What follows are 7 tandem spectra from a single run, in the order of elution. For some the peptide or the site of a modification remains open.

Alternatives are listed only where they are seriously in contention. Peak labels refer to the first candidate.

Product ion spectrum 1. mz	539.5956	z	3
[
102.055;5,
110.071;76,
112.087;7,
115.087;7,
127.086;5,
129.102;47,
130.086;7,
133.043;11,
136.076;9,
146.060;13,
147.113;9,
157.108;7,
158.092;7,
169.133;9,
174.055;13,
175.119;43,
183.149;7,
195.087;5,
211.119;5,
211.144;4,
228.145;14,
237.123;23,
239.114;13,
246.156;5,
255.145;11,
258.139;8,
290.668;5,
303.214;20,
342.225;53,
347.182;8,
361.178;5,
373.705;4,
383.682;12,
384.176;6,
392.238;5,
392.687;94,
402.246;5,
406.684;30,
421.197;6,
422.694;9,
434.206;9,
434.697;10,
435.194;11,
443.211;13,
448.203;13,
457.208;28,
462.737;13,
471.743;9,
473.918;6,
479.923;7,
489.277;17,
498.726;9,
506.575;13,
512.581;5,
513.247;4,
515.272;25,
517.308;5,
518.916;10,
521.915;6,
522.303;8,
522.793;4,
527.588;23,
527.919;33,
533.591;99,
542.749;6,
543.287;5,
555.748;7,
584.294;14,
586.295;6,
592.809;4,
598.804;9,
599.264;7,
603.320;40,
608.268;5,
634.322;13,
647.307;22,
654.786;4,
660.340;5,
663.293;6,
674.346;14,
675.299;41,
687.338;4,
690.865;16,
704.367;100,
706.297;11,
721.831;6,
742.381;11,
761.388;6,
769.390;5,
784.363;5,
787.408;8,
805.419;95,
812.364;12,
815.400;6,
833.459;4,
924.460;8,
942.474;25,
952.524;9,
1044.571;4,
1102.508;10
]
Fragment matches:
175.12: y1
402.25: y3
489.28: y4
603.32: y5
704.37: y6
805.42: y7
942.47: y8
471.74: y8^2
1102.51: y9
228.15: b2
515.27: b4
258.14: b4^2
675.30: b5
812.36: b6
406.68: b6^2
457.21: b7^2
608.27: b10^2
721.83: b12^2
157.11: y1-H2O
158.09: y1-NH3
586.30: y5-NH3
687.34: y6-NH3
787.41: y7-H2O
924.46: y8-H2O
462.74: y8-H2O^2
542.75: y9-H2O^2
211.12: b2-NH3
448.20: b7-H2O^2
498.73: b8-H2O^2
555.75: b9-H2O^2
599.26: b10-H2O^2
663.29: b11-H2O^2
647.31: a5
784.36: a6
533.59: prec-H2O^3
239.11: int(HT)
110.07: immonium H
112.09: immonium R-NH3
133.04: immonium C(cam)
Proposed sequence: RAPW[Trp->Kynurenin]C[Carbamidomethyl]HTTNSQVR
Conf.: 90%

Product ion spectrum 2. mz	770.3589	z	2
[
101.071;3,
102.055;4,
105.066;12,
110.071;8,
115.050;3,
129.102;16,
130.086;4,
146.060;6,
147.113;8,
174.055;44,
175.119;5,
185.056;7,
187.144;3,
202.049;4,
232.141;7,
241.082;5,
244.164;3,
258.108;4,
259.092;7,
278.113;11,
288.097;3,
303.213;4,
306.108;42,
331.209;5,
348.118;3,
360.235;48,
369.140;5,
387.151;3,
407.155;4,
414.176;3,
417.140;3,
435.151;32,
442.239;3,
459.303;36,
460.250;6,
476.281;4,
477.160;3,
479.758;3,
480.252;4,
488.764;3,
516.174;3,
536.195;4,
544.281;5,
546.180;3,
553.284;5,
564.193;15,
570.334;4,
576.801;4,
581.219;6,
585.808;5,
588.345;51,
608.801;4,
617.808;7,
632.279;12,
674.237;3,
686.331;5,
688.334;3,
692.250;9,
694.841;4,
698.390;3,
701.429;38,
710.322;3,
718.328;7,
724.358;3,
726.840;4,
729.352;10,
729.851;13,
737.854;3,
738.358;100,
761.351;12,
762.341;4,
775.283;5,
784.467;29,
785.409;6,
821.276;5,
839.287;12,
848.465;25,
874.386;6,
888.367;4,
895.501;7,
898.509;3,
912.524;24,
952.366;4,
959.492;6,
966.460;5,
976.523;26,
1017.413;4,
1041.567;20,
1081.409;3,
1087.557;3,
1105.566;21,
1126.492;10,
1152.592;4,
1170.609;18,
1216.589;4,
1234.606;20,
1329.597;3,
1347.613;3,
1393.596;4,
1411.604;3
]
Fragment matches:
147.11: y1
303.21: y2
360.24: y3
459.30: y4
588.35: y5
701.43: y6
848.47: y7
976.52: y8
488.76: y8^2
1105.57: y9
553.28: y9^2
1234.61: y10
617.81: y10^2
726.84: y11^2
306.11: b2
435.15: b3
564.19: b4
692.25: b5
839.29: b6
952.37: b7
1081.41: b8
1393.60: b11
129.10: y1-H2O
130.09: y1-NH3
570.33: y5-H2O
784.47: y7-CH4SO
912.52: y8-CH4SO
959.49: y8-NH3
479.76: y8-H2O^2
480.25: y8-NH3^2
1041.57: y9-CH4SO
1087.56: y9-H2O
544.28: y9-H2O^2
1170.61: y10-CH4SO
1216.59: y10-H2O
585.81: y10-CH4SO^2
608.80: y10-H2O^2
694.84: y11-CH4SO^2
718.33: y11-NH3^2
288.10: b2-H2O
417.14: b3-H2O
546.18: b4-H2O
674.24: b5-H2O
775.28: b6-CH4SO
821.28: b6-H2O
888.37: b7-CH4SO
1017.41: b8-CH4SO
1329.60: b11-CH4SO
278.11: a2
407.16: a3
536.20: a4
738.36: prec-CH4SO^2
761.35: prec-H2O^2
241.08: int(EE-H2O)
258.11: int(EQ)
259.09: int(EE)
348.12: int(W[Dioxidation]E)
369.14: int(EEQ-H2O)
387.15: int(EEQ)
442.24: int(EVGR)
477.16: int(W[Dioxidation]EE)
101.07: immonium Q
102.06: immonium E
Proposed sequence: SW[Dioxidation]EEQM[Oxidation]IEVGRK
Conf.: 90%

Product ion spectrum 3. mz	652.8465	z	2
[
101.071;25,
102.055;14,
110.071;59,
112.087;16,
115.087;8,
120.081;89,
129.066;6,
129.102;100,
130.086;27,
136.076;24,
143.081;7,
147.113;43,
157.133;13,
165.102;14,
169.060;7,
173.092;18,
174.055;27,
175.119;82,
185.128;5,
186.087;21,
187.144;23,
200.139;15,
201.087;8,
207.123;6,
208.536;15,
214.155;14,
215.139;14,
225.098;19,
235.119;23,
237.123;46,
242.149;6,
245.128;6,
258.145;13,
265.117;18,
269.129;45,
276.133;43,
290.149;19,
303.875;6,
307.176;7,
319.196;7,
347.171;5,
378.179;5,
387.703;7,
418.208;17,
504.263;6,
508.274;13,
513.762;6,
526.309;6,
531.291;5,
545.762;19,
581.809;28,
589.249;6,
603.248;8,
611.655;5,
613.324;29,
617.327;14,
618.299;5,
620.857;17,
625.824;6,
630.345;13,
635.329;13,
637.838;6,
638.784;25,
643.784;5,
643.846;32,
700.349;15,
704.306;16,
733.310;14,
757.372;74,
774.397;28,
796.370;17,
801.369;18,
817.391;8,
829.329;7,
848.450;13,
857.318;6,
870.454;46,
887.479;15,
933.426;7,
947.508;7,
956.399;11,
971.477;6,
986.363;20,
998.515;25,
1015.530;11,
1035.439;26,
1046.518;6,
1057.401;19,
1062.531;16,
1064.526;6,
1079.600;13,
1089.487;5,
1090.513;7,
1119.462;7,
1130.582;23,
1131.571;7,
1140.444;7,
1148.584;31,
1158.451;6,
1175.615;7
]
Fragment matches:
175.12: y1
630.35: y4
774.40: y6
387.70: y6^2
887.48: y7
508.27: y8^2
581.81: y9^2
617.33: y10^2
143.08: b2
290.15: b3
418.21: b4
531.29: b5
613.32: y4-NH3
700.35: y5-NH3
757.37: y6-NH3
870.45: y7-NH3
998.52: y8-NH3
115.09: a2
258.15: int(LGS)
347.17: int(AFQ)
101.07: immonium Q
112.09: immonium R-NH3
120.08: immonium F
Proposed sequence: AAFQLGSPW[Oxidation]RR
Conf.: 70%
Competing matches: AAFQLGSP[Oxidation]WRR 5%
Localization is not certain.

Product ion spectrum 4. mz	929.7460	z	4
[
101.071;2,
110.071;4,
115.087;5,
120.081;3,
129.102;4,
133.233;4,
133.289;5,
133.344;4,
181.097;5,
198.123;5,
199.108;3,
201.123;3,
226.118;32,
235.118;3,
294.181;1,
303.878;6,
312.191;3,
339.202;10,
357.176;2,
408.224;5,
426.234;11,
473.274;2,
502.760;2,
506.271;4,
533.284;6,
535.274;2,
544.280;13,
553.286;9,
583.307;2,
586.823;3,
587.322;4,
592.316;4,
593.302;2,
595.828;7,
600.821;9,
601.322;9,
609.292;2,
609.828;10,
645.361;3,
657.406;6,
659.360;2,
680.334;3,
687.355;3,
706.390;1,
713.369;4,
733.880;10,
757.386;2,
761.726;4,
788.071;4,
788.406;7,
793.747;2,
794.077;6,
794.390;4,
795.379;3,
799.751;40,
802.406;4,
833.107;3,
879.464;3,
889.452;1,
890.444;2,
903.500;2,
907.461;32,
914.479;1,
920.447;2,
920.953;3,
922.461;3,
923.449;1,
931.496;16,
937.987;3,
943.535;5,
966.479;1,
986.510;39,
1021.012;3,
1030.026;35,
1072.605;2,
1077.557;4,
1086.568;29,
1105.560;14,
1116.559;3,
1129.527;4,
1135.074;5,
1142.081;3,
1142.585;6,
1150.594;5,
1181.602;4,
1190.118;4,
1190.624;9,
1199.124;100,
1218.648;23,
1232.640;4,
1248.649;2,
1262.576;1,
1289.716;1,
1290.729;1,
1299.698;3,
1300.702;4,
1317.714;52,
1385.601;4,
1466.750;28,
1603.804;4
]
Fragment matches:
657.41: y6
339.20: y10^3
1072.61: y11
1232.64: y12
1466.75: y14
733.88: y14^2
1603.80: y15
802.41: y15^2
535.27: y15^3
937.99: y18^2
986.51: y19^2
1030.03: y20^2
1086.57: y21^2
1150.59: y22^2
1199.12: y23^2
799.75: y23^3
1248.65: y24^2
609.29: b6
680.33: b7
907.46: b9
502.76: b10^2
1105.56: b11
553.29: b11^2
1218.65: b12
609.83: b12^2
1317.71: b13
659.36: b13^2
129.10: y1-H2O
1021.01: y20-H2O^2
1077.56: y21-H2O^2
1142.08: y22-NH3^2
1190.12: y23-H2O^2
357.18: b4-H2O
889.45: b9-H2O
544.28: b11-H2O^2
600.82: b12-H2O^2
1299.70: b13-H2O
879.46: a9
1289.72: a13
181.10: int(PT-H2O)
198.12: int(PQ-CO)
199.11: int(PT)
201.12: int(SL)
226.12: int(PQ)
235.12: int(PH)
294.18: int(LPT-H2O)
312.19: int(LPT)
426.23: int(NLPT)
506.27: int(PSALH)
533.28: int(PHANL)
101.07: immonium Q
110.07: immonium H
601.32: b12-H2O^2 M+1
1142.59: y22-NH3^2 M+1
1190.62: y23-H2O^2 M+1
1290.73: a13 M+1
1300.70: b13-H2O M+1
Proposed sequence: SSSLPHANLPTLVPQLSPSALHPHC[Carbamidomethyl]GSGTLPSRLGK isolated at M+2
Conf.: 99%

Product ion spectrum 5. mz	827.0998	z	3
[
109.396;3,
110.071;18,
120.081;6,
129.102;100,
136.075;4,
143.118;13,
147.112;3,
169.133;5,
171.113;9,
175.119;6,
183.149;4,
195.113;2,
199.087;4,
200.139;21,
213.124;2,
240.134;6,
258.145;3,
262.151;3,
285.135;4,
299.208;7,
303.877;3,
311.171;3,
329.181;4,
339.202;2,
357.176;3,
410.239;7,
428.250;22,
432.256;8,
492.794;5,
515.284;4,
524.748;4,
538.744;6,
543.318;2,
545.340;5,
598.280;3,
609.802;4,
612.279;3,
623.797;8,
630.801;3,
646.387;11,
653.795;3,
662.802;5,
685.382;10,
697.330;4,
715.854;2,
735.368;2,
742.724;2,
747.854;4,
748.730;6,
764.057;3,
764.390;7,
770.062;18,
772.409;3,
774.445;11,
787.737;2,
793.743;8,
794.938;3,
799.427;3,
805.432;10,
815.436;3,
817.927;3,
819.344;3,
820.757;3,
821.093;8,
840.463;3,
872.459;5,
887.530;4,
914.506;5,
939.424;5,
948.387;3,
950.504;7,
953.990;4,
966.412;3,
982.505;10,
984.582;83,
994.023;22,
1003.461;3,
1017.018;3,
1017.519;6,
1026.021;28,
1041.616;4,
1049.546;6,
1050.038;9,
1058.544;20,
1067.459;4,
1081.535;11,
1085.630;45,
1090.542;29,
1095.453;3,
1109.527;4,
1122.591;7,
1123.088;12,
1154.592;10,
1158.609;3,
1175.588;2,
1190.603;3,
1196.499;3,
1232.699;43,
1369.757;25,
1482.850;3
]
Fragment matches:
175.12: y1
262.15: y2
432.26: y4
545.34: y5
646.39: y6
774.45: y7
887.53: y8
984.58: y9
492.79: y9^2
1085.63: y10
543.32: y10^2
1232.70: y11
1369.76: y12
685.38: y12^2
1482.85: y13
815.44: y14^2
872.46: y15^2
953.99: y16^2
982.51: y17^2
1026.02: y18^2
1090.54: y19^2
1154.59: y20^2
770.06: y20^3
793.74: y21^3
171.11: b2
299.21: b3
428.25: b4
515.28: b5
258.15: b5^2
735.37: b7
1109.53: b10
623.80: b11^2
697.33: b12^2
747.85: b13^2
840.46: y15-CH4SO^2
950.50: y17-CH4SO^2
994.02: y18-CH4SO^2
1017.02: y18-H2O^2
1058.54: y19-CH4SO^2
1081.54: y19-H2O^2
1122.59: y20-CH4SO^2
410.24: b4-H2O
143.12: a2
805.43: prec-CH4SO^3
820.76: prec-H2O^3
821.09: prec-NH3^3
200.14: int(AK)
285.14: int(HF)
311.17: int(AKE-H2O)
329.18: int(AKE)
339.20: int(PLQ)
110.07: immonium H
120.08: immonium F
136.08: immonium Y
1017.52: y18-H2O^2 M+1
1123.09: y20-CH4SO^2 M+1
Proposed sequence: VAKESGYNM[Oxidation]IHFTPLQTLGLSR isolated at M+1
Conf.: 99%

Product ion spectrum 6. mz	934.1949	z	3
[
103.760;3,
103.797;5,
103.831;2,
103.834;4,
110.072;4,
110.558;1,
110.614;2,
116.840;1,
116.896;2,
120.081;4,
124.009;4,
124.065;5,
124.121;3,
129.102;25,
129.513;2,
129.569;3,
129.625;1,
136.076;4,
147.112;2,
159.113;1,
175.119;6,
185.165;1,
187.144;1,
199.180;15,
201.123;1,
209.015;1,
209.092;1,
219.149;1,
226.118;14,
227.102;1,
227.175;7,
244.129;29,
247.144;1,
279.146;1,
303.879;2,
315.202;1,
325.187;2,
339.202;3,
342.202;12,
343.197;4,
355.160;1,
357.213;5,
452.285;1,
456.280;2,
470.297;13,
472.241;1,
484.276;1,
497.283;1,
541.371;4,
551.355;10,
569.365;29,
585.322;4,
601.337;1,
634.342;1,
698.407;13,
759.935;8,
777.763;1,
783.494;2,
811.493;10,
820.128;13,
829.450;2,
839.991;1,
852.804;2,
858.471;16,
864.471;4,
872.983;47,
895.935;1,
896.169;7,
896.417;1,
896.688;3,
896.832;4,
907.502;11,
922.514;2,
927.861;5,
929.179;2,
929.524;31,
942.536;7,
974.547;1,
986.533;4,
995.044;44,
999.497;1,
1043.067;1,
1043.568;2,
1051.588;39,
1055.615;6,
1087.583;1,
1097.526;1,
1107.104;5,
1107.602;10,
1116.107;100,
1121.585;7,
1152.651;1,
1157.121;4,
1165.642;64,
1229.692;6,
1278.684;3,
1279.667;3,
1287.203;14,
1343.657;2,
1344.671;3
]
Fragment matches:
175.12: y1
497.28: y5
634.34: y6
1121.59: y10
759.94: y13^2
872.98: y15^2
929.52: y16^2
995.04: y17^2
1051.59: y18^2
1116.11: y19^2
1165.64: y20^2
1229.69: y21^2
820.13: y21^3
1287.20: y22^2
858.47: y22^3
896.17: y23^3
227.18: b2
342.20: b3
470.30: b4
569.37: b5
698.41: b6
811.49: b7
942.54: b8
1055.62: b9
839.99: b14^2
864.47: y15-NH3^2
986.53: y17-NH3^2
1043.07: y18-NH3^2
1107.10: y19-H2O^2
1107.60: y19-NH3^2
1157.12: y20-NH3^2
1278.68: y22-NH3^2
452.29: b4-H2O
551.36: b5-H2O
199.18: a2
541.37: a5
783.49: a7
927.86: prec-H2O^3
209.09: int(PE-H2O)
226.12: int(PAG)
227.10: int(PE)
244.13: int(DK)
343.20: int(DKV)
357.21: int(LDK)
456.28: int(LDKV)
472.24: int(DKVE)
110.07: immonium H
136.08: immonium Y
1043.57: y18-NH3^2 M+1
Proposed sequence: LLDKVELMLPEKLRPLYNHPAGPR isolated at M+1
Conf.: 99%

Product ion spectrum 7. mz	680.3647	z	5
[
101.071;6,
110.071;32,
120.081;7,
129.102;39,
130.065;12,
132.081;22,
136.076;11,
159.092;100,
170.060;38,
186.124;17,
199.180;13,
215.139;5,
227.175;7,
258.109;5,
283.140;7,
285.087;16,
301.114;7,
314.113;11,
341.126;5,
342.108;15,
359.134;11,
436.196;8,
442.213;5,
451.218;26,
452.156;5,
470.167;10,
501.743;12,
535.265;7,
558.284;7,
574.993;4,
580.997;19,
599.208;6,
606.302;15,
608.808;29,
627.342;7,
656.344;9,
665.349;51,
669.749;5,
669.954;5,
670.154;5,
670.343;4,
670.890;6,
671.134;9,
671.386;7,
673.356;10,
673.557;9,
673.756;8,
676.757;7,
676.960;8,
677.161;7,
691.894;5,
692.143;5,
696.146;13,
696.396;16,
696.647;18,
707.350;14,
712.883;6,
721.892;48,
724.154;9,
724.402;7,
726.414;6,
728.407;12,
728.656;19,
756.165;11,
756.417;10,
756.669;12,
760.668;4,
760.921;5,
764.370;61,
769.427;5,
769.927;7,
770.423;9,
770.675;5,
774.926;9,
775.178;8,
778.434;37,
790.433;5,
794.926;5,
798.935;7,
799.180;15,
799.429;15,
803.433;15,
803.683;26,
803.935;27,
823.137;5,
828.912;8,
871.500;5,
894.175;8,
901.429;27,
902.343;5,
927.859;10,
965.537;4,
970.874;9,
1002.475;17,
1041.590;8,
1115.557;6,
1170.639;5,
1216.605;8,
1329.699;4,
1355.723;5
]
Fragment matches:
436.20: y3
535.27: y4
606.30: y5
707.35: y6
764.37: y7
901.43: y8
451.22: y8^2
1002.48: y9
501.74: y9^2
1115.56: y10
558.28: y10^2
1216.61: y11
608.81: y11^2
1329.70: y12
665.35: y12^2
721.89: y13^2
778.43: y14^2
581.00: y16^3
1041.59: y19^2
894.18: y24^3
927.86: y25^3
970.87: y26^3
359.13: b3
828.91: b14^2
442.21: y8-H2O^2
656.34: y12-H2O^2
712.88: y13-H2O^2
769.43: y14-H2O^2
769.93: y14-NH3^2
341.13: b3-H2O
470.17: b4-NH3
599.21: b5-NH3
676.76: prec-NH3^5
186.12: int(GK)
199.18: int(LI-CO)
215.14: int(TL)
227.18: int(LI)
258.11: int(QE)
301.11: int(DGQ)
101.07: immonium Q
110.07: immonium H
159.09: immonium W
676.96: prec-NH3^5 M+1
677.16: prec-NH3^5 M+2
770.42: y14-NH3^2 M+1
Proposed sequence: WDGQETTLVRELIDGKLILTLTHGTAVC[Carbamidomethyl]TR isolated at M+1
Conf.: 99%

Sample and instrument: Species sampled: Homo sapiens. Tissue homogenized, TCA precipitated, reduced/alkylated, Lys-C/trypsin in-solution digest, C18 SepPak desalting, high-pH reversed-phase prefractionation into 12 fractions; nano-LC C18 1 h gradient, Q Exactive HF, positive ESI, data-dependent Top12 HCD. The sample: material: right atrium biopsy; clinical group: mitral valve regurgitation; fraction: 6. Proteins were cut into peptides with trypsin. Which fragmentation method? HCD.